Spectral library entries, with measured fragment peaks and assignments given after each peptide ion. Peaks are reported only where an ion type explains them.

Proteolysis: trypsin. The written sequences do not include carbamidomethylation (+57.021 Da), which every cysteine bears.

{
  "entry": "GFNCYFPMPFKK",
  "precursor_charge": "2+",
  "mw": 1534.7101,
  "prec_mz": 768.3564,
  "peaks": [[1535.707,100,"prec"],[1057.544,6,"y8"],[894.488,18,"y7"],[789.303,5,"b6"],[747.415,30,"y6"],[666.314,9,"y10++"],[657.796,5,"y10-NH3++"],[609.290,4,"y9++"],[519.329,12,"y4"],[479.162,4,"b4"],[373.220,8,"int. PFK"]]
}
Confidence in the match: 99%